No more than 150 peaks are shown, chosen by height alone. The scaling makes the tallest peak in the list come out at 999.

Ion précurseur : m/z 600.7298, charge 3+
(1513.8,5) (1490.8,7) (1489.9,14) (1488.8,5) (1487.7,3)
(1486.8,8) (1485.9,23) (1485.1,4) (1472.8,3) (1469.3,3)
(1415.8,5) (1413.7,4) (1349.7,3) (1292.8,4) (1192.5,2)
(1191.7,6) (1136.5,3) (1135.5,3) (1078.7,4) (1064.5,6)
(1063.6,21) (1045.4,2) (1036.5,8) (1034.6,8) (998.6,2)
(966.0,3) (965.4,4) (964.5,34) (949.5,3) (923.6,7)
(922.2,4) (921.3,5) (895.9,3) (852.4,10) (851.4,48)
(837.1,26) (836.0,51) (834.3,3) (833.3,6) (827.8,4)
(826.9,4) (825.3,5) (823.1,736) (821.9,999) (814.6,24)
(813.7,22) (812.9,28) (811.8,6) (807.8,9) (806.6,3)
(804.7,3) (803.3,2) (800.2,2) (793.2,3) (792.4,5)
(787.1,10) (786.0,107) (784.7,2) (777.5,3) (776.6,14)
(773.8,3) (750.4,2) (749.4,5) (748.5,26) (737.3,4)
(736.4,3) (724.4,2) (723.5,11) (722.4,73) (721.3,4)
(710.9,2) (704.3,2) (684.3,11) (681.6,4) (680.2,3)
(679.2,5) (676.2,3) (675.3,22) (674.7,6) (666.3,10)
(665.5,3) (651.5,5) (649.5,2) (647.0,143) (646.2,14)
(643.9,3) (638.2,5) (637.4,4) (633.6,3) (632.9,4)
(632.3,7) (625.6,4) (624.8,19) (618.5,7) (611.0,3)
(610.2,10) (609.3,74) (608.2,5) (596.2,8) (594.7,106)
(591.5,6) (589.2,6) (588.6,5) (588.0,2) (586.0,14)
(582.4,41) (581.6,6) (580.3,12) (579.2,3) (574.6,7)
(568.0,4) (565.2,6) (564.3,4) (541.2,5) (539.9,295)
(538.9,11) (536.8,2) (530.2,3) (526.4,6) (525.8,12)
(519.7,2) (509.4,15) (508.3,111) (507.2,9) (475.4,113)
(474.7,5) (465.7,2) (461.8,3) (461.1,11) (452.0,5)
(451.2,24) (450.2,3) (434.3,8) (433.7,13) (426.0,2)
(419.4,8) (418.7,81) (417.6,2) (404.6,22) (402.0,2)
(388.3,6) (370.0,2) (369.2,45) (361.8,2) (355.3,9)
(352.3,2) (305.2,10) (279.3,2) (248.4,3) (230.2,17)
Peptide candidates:
1) [TMTpro]-K[TMTpro]VLELTGK[TMTpro] - 99%
Modifications: a TMTpro tag on the N-terminus, a TMTpro tag on K1 and a TMTpro tag on K8
Monoisotopic mass: 1799.1702 Da
Explained intensity: 31%
Bond coverage: 7 of 7
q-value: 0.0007
From protein: Glutamine amidotransferase-like class 1 domain-containing protein 3, mitochondrial (GATD3, P0DPI2)
Position in protein: 261-268
Measured neutral mass: 1799.168 Da
Order not shown by the fragments: none
Assigned peaks:
m/z 539.9: b(4)++
m/z 647.0: b(6)++
m/z 475.4: b(3)++
m/z 508.3: y(2)+
m/z 594.7: parent-H2O+++
m/z 418.7: b(2)++
m/z 609.3: y(3)+
m/z 722.4: y(4)+
m/z 851.4: y(5)+
m/z 369.2: b(1)++
m/z 964.5: y(6)+
m/z 451.2: y(1)+
m/z 675.3: b(7)++
m/z 1063.6: y(7)+
m/z 509.4: y(2)+ M+1
m/z 723.5: y(4)+ M+1
m/z 610.2: y(3)+ M+1
m/z 852.4: y(5)+ M+1
m/z 1064.5: y(7)+ M+1
m/z 452.0: y(1)+ M+1
m/z 965.4: y(6)+ M+1

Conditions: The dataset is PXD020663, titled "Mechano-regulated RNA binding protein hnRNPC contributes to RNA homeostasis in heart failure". In terms of species, the sample is from Homo sapiens. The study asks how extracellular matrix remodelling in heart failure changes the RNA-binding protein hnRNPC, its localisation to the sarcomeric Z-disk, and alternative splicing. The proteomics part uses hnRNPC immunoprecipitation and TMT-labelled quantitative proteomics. Digestion of the proteins employed trypsin. Peptides were fragmented with CID and the spectra were recorded on Orbitrap Fusion Lumos. Low-resolution MS/MS; allow 0.5 m/z on fragment masses.